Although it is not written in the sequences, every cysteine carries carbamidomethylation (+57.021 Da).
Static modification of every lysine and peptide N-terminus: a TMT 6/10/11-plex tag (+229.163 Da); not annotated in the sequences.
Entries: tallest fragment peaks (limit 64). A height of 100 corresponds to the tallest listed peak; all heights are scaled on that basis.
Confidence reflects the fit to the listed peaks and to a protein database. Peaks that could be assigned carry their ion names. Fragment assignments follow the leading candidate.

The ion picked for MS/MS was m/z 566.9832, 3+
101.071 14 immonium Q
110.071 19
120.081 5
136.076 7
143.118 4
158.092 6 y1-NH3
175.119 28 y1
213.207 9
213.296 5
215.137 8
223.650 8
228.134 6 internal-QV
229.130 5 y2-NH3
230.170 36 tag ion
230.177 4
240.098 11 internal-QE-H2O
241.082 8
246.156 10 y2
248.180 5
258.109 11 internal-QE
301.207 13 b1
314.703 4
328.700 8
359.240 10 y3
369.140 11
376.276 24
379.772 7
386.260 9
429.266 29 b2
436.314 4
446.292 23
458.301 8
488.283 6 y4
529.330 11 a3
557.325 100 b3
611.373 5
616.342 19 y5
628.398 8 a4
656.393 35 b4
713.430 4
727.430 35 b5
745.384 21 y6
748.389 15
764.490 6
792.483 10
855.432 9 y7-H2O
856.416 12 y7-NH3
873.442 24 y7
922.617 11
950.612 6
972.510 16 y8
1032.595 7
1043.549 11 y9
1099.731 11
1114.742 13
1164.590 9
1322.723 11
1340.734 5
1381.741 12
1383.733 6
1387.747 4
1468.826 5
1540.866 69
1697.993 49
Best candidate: AQQVAVQEQEIAR (confidence 99%)
Calculated mass: 1697.9263 Da | Intensity explained: 53% | Cleavages seen: 12 of 12 | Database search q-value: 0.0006 | Residues whose order the peaks leave open: none

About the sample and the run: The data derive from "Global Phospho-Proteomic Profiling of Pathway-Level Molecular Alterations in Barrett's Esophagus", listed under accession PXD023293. Sample species: Homo sapiens. Experimental condition: material: esophageal biopsy; multiplexed: Barrett's esophagus, paired adjacent normal and non-Barrett's control biopsies. The digest was prepared with trypsin. The mass spectrometer used for acquisition was Q Exactive HF-X. Note that fragments of known charge are reported as if singly charged.